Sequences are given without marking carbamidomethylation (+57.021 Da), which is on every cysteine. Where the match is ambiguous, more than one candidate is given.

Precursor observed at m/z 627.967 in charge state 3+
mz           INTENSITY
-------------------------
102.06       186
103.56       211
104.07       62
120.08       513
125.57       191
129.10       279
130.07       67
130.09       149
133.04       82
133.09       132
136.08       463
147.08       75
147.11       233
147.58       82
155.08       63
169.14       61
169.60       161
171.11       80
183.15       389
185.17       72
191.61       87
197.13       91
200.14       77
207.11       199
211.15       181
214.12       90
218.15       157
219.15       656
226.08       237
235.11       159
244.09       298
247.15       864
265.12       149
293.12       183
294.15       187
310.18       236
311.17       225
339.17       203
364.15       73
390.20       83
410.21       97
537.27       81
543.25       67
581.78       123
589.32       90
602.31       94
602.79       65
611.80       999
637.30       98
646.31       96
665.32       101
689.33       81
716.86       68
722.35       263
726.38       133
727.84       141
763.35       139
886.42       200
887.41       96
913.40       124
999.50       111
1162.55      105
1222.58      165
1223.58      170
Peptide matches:
  Q[+0.9840]NIAYEYLCHLEEAK [very likely]
  QN[+0.9840]IAYEYLCHLEEAK [long shot]
The doubt is over which residue is modified.
Formula: C83H124N20O28S; Calculated mass: 1880.8615 Da; Share of listed intensity explained: 32%; Protein match: Ras GTPase-activating-like protein IQGAP2 (IQGAP2, Q13576); Residues: 34-48; Species: Homo sapiens; Neutral mass: 1880.879 Da
Peak annotations (top candidate): 102.06 (a1), 129.10 (y1-H2O), 130.09 (y1-NH3), 133.04 (immonium C(cam)), 136.08 (immonium Y), 147.11 (y1), 200.14 (y2-H2O), 218.15 (y2), 226.08 (b2-H2O), 244.09 (b2), 339.17 (b3-H2O), 364.15 (internal-AYE), 410.21 (b4-H2O), 581.78 (y9++), 589.32 (y5), 637.30 (y10-H2O++), 646.31 (y10++), 726.38 (y6), 727.84 (y11++), 763.35 (y12++), 886.42 (y7), 999.50 (y8), 1162.55 (y9)
Apparently also in the isolation window: GSDCGIVNVNIPTSGAEIGGAFGGEK, charge 4, m/z 627.31; its peaks: 390.20 (y4), 537.27 (y5), 665.32 (y7), 722.35 (y8)

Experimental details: This one is from Homo sapiens. The peptides result from digestion with trypsin. Fragmentation method: HCD.